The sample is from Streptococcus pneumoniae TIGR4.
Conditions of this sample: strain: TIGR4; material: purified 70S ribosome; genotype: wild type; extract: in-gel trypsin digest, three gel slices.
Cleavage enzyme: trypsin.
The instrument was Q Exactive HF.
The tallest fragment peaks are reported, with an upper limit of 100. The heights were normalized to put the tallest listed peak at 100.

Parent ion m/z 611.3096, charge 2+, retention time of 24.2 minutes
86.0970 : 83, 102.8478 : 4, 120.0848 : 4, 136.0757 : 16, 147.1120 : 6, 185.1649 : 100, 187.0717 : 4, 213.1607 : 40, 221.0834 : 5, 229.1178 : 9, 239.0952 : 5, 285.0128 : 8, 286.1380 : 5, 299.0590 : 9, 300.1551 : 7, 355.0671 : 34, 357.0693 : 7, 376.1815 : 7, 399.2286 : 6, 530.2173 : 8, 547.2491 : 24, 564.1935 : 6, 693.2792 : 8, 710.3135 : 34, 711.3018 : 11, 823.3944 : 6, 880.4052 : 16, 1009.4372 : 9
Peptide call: IVEGIYGNNDK (confident)
PTMs: none
Chemical formula: C53H84N14O19
Precursor mass error: +0.8 ppm
Explained intensity: 79%
Taxon: Streptococcus pneumoniae
Precursor neutral mass: 1220.605 Da
Identified fragments: 185.1649 is a(2), 86.0970 is imm(L/I), 213.1607 is b(2), 710.3135 is y(6), 547.2491 is y(5), 136.0757 is imm(Y), 880.4052 is y(8), 229.1178 is internal VE, 693.2792 is y(6)-NH3, 530.2173 is y(5)-NH3, 300.1551 is internal EGI, 376.1815 is y(3), 823.3944 is y(7), 147.1120 is y(1), 399.2286 is b(4), 286.1380 is internal VEG, 187.0717 is internal EG